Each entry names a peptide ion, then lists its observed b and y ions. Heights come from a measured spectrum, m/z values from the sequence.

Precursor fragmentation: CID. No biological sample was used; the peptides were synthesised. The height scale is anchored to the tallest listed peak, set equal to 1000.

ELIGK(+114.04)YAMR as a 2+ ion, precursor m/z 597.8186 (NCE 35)
175.1190(50) <y1>
243.1339(190) <b2>
270.6336(10) <y4^2>
306.1594(180) <y2>
328.1923(10) <b5^2>
356.2180(80) <b3>
377.1966(220) <y3>
391.7025(50) <y5^2>
413.2395(120) <b4>
420.2133(320) <y6^2>
445.2425(20) <b7^2>
476.7553(1000) <y7^2>
533.2973(70) <y8^2>
540.2599(700) <y4>
655.3774(110) <b5>
782.3978(130) <y5>
818.4407(60) <b6>
839.4193(780) <y6>
889.4778(80) <b7>
952.5033(200) <y7>
1020.5182(70) <b8>
1065.5874(10) <y8>

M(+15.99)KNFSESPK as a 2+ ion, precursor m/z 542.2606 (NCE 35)
244.1656(181) <y2>
276.1376(181) <b2>
331.1976(277) <y3>
390.1806(289) <b3>
404.6954(24) <y7^2>
420.6815(24) <b7^2>
460.2402(133) <y4>
468.7429(72) <y8^2>
469.2078(60) <b8^2>
547.2722(72) <y5>
624.2810(72) <b5>
694.3406(603) <y6>
753.3236(169) <b6>
808.3835(1000) <y7>
840.3557(181) <b7>
936.4785(84) <y8>
937.4084(60) <b8>

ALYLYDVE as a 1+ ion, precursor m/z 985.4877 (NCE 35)
348.1918(50) <b3>
461.2758(60) <b4>
525.2191(40) <y4>
624.3392(130) <b5>
638.3032(50) <y5>
739.3661(200) <b6>
801.3665(50) <y6>
838.4345(1000) <b7>

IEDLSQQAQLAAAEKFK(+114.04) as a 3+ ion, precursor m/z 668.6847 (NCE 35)
243.1339(180) <b2>
261.1557(60) <y1>
358.1609(160) <b3>
368.7030(20) <y5^2>
404.2216(30) <y6^2>
408.2242(150) <y2>
439.7402(60) <y7^2>
471.2449(120) <b4>
496.2822(60) <y8^2>
536.3191(160) <y3>
558.2770(50) <b5>
560.3115(60) <y9^2>
595.8300(190) <y10^2>
659.8593(190) <y11^2>
686.3356(60) <b6>
723.8886(170) <y12^2>
736.3988(380) <y5>
767.4046(340) <y13^2>
798.9150(30) <b15^2>
807.4359(370) <y6>
814.3941(90) <b7>
823.9467(260) <y14^2>
872.4492(150) <b16^2>
878.4730(190) <y7>
881.4601(1000) <y15^2>
885.4312(50) <b8>
945.9814(140) <y16^2>
991.5571(40) <y8>
1013.4898(140) <b9>
1119.6157(10) <y9>
1126.5739(40) <b10>
1190.6528(10) <y10>
1197.6110(20) <b11>

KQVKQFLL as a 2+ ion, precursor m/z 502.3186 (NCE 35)
242.6657(12) <b4^2>
245.1860(190) <y2>
257.1608(95) <b2>
324.7076(12) <y5^2>
356.2292(702) <b3>
374.2418(12) <y6^2>
380.2292(60) <b6^2>
392.2544(60) <y3>
436.7713(1000) <b7^2>
438.2711(48) <y7^2>
484.3242(536) <b4>
520.3130(48) <y4>
612.3828(155) <b5>
648.4079(238) <y5>
747.4763(369) <y6>
759.4512(214) <b6>
872.5353(119) <b7>
875.5349(536) <y7>

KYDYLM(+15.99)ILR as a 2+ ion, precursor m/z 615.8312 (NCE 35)
175.1190(40) <y1>
274.6649(80) <y4^2>
288.2030(120) <y2>
292.1656(120) <b2>
401.2871(160) <y3>
407.1925(280) <b3>
415.6913(80) <b6^2>
470.2520(80) <y7^2>
472.2333(40) <b7^2>
528.7753(120) <b8^2>
548.3225(280) <y4>
551.7837(120) <y8^2>
570.2559(280) <b4>
661.4066(320) <y5>
683.3399(160) <b5>
824.4698(600) <y6>
830.3753(120) <b6>
939.4968(800) <y7>
943.4594(80) <b7>
1056.5435(160) <b8>
1102.5602(1000) <y8>

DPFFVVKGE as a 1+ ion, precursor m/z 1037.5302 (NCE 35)
333.1768(30) <y3>
360.1554(30) <b3>
432.2453(40) <y4>
507.2238(50) <b4>
531.3137(30) <y5>
606.2922(360) <b5>
678.3821(70) <y6>
705.3607(490) <b6>
825.4505(60) <y7>
833.4556(110) <b7>
890.4771(120) <b8>
922.5033(1000) <y8>

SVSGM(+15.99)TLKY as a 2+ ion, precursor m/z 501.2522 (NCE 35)
182.0812(190) <y1>
187.1077(220) <b2>
274.1397(30) <b3>
310.1761(170) <y2>
408.2020(150) <y7^2>
410.7153(110) <b8^2>
423.2602(20) <y3>
457.7362(10) <y8^2>
478.1966(70) <b5>
524.3079(30) <y4>
579.2443(10) <b6>
692.3284(150) <b7>
728.3647(80) <y6>
815.3968(1000) <y7>
820.4233(390) <b8>

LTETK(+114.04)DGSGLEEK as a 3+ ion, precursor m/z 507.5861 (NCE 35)
215.1390(230) <b2>
276.1554(90) <y2>
288.1554(10) <y5^2>
331.6714(30) <y6^2>
344.1816(70) <b3>
360.1821(20) <y7^2>
401.7007(120) <b6^2>
405.1980(60) <y3>
417.6956(40) <y8^2>
430.2114(40) <b7^2>
445.2293(50) <b4>
473.7274(70) <b8^2>
518.2820(50) <y4>
538.7646(130) <y9^2>
558.7802(30) <b10^2>
575.3035(240) <y5>
589.2884(170) <y10^2>
623.3015(30) <b11^2>
653.8097(1000) <y11^2>
662.3356(100) <y6>
687.3672(40) <b5>
687.8228(30) <b12^2>
704.3336(320) <y12^2>
719.3570(140) <y7>
802.3941(30) <b6>
834.3840(80) <y8>
859.4156(10) <b7>

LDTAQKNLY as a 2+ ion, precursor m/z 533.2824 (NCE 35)
182.0812(455) <y1>
229.1183(136) <b2>
295.1652(114) <y2>
329.1819(11) <b6^2>
330.1660(68) <b3>
386.2034(91) <b7^2>
401.2031(68) <b4>
409.2082(23) <y3>
419.2269(205) <y7^2>
442.7455(841) <b8^2>
476.7404(23) <y8^2>
657.3566(91) <b6>
665.3617(193) <y5>
736.3988(114) <y6>
771.3995(273) <b7>
837.4465(284) <y7>
884.4836(1000) <b8>
952.4734(23) <y8>